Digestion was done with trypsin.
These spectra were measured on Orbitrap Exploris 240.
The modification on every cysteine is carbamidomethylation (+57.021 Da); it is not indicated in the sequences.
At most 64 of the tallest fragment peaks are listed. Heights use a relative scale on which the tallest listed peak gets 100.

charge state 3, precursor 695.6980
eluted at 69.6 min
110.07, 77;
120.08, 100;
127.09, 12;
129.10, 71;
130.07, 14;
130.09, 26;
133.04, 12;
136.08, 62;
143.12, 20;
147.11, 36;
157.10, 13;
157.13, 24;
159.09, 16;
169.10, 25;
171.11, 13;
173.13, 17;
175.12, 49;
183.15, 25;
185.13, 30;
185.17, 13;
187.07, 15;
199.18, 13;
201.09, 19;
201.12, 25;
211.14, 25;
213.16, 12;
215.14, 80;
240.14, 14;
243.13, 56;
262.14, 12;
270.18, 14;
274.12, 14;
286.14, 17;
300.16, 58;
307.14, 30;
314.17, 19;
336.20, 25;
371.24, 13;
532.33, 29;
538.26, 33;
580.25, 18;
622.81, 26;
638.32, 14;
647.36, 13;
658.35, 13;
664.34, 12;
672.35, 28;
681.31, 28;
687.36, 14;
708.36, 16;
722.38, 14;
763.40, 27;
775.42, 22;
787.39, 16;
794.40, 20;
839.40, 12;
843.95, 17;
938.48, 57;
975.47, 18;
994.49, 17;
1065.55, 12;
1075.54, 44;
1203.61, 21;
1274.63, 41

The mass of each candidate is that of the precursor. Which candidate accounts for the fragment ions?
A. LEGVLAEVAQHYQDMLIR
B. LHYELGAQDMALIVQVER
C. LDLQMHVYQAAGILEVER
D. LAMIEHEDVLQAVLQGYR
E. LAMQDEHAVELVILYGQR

(A)
Matched b and y ions: 14 for A, 1 for B, 2 for C, 3 for D and 3 for E.

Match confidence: 99%
Explained peaks: {"175.12": "y1", "532.33": "y4", "647.36": "y5", "775.42": "y6", "938.48": "y7", "1075.54": "y8", "538.26": "y8^2", "1203.61": "y9", "1274.63": "y10", "687.36": "y11^2", "787.39": "y13^2", "843.95": "y14^2", "243.13": "b2", "300.16": "b3", "215.14": "a2", "129.10": "int. GV-28", "143.12": "int. VA-28", "157.10": "int. GV", "157.13": "int. LA-28", "171.11": "int. VA", "185.13": "int. LA", "185.17": "int. VL-28", "187.07": "int. EG", "201.09": "int. AE", "213.16": "int. VL", "286.14": "int. EGV", "314.17": "int. LAE", "110.07": "immonium H", "136.08": "immonium Y"}